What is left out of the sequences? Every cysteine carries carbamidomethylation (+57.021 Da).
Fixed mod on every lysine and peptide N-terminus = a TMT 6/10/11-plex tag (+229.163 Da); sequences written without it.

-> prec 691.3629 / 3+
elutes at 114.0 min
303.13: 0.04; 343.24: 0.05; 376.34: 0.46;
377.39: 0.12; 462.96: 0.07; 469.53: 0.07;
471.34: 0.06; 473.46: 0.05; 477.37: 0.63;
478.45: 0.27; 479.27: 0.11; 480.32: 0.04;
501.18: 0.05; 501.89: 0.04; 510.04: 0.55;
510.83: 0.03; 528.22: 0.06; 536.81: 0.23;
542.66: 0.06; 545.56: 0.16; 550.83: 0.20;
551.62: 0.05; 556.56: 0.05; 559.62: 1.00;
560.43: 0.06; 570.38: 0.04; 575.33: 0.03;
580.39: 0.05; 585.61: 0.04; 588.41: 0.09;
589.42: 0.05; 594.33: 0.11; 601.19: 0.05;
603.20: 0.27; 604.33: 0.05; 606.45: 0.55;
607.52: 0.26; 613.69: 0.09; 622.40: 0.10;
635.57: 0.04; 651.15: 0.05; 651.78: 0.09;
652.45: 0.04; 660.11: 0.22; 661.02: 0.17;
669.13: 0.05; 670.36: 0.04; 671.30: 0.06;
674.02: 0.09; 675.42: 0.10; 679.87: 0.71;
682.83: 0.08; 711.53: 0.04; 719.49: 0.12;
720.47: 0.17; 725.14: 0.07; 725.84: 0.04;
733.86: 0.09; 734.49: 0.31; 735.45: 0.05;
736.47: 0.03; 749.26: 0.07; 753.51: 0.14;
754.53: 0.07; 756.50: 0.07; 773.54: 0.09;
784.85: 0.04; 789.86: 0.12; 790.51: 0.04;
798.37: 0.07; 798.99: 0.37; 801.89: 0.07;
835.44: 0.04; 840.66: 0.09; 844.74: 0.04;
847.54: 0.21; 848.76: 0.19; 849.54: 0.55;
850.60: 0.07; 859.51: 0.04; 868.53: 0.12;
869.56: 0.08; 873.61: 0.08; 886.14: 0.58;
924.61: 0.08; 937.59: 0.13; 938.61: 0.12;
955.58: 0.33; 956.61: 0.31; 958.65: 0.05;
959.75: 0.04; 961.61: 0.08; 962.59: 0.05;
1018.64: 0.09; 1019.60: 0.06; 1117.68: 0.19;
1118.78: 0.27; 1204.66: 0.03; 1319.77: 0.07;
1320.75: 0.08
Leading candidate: TGSMLQNGVSDFETK
Assignment confidence: high, 99%
Could also be: none
Monoisotopic mass: 2071.0662 Da; Cleavages seen: 10 of 14; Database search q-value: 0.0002; Protein match: Spermatogenesis-associated serine-rich protein 2 (SPATS2, Q86XZ4); Residues: 175-189; Precursor neutral mass: 2071.067 Da
Fragment annotation: 559.62 b9^2 | 477.37 y2 | 510.04 b8^2 | 606.45 y3 | 376.34 y1 | 955.58 y6 | 603.20 b10^2 | 478.45 y2+i | 607.52 y3+i | 847.54 b6 | 1117.68 b9 | 753.51 y4 | 937.59 y6-18 | 719.49 b5 | 377.39 y1+i | 868.53 y5 | 1018.64 b8 | 733.86 y11^2 or b12^2 | 613.69 y9^2 | 588.41 b4-18 or y3-18 | 869.56 y5+i | 961.61 b7 | 754.53 y4+i | 1319.77 b11 | 1019.60 b8+i | 962.59 b7+i | 556.56 y8^2 | 1204.66 b10

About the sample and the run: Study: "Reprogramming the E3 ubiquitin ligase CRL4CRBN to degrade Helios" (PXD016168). The biological material was derived from Homo sapiens. Conditions of this sample: run type: fraction series; strain: Jurkat; material: cells; health: T-cell acute lymphoblastic leukemia cell line; time: 4 hours; tmt channels: vehicle (DMSO) x3, ALV1 1 µM, ALV2 1 µM; fraction: 18. Proteins were subjected to digestion with trypsin. Mass spectrometer Orbitrap Fusion Lumos, fragmentation CID. Expect fragment mass errors of up to 0.5 m/z.